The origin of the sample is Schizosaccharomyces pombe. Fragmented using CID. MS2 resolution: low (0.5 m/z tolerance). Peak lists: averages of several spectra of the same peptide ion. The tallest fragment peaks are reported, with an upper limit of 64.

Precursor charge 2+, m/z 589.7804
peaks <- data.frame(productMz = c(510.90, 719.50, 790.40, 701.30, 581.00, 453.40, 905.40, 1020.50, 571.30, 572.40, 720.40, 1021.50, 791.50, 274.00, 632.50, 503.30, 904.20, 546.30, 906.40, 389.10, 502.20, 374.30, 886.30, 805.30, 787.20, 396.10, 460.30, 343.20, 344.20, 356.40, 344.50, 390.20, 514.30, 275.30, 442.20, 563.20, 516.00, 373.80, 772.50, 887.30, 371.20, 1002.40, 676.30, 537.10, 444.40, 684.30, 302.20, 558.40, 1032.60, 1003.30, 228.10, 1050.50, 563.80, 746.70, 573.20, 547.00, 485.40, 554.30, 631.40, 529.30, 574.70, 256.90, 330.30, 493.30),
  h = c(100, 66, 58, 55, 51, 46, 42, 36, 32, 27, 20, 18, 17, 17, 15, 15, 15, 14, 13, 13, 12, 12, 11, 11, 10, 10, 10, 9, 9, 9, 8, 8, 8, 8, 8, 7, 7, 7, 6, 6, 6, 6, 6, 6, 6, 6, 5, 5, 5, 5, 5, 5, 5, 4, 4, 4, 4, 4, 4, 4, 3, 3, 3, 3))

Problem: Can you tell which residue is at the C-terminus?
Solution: Residue: lysine (K).

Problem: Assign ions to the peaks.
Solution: 510.90 y9^2 | 719.50 y6 | 790.40 y7 | 581.00 p-18^2 | 453.40 y8^2 | 905.40 y8 | 1020.50 y9 | 720.40 y6 M+1 | 1021.50 y9 M+1 | 791.50 y7 M+1 | 274.00 b3 | 503.30 y4 | 904.20 b9 | 546.30 y10^2 | 906.40 y8 M+1 | 389.10 b4 | 374.30 y3 | 886.30 b9-18 | 805.30 b8 | 787.20 b8-18 | 460.30 b5 | 275.30 y2 | 442.20 b5-18 | 772.50 y7-18 | 887.30 b9-18 M+1 | 371.20 b4-18 | 1002.40 y9-18 | 676.30 b7 | 529.30 b6-18

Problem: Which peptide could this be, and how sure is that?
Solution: SADDASEEVKK [0.99]

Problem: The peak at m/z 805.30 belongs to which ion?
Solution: What appears at m/z 805.30 is b8, namely the first 8 residues (SADDASEE), charge 1+.

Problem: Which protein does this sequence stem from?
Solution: Nucleolar protein 56 (nop56, O94514), residues 479 to 489.

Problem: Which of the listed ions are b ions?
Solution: b3, b4, b5, b7, b8 and b9.

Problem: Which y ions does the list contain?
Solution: y2, y3, y4, y6, y7, y8, y9 and y10.